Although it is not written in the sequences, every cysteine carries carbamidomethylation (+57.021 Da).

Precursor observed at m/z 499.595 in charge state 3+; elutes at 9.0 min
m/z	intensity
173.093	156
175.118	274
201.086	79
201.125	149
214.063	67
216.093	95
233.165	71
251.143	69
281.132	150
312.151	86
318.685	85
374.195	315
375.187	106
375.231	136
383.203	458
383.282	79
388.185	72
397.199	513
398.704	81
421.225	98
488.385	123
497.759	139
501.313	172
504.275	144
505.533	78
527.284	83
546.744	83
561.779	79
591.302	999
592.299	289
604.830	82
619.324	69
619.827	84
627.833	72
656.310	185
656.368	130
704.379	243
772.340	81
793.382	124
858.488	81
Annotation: {"175.118": "y1", "375.231": "y3", "504.275": "y4", "591.302": "y5", "704.379": "y6", "421.225": "y7++", "627.833": "y10++", "527.284": "b4", "793.382": "b6", "397.199": "b6++", "561.779": "b9++", "619.324": "y10-NH3++", "619.827": "y10-NH3++ M+1"}
Peptide candidates:
- ELRQEHLSELSR	confident, 99%
Elemental formula: C62H105N21O22
Monoisotopic mass: 1495.7743 Da
Matched intensity: 45%
Bonds covered: 8 of 11
Neutral mass: 1495.763 Da
Stretches of unproven order: E1-L2, R3-Q4, L10-S11

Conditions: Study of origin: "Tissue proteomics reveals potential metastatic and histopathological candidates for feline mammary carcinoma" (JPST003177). The study profiles the tissue proteome of feline mammary carcinoma to find candidate markers of metastasis and of histological grade and type. Tumour tissues from cats with metastatic and non-metastatic carcinoma, of various grades and types, were analysed by shotgun LC-MS/MS, with control tissues for comparison. Most samples were injected several times. Protease used: trypsin.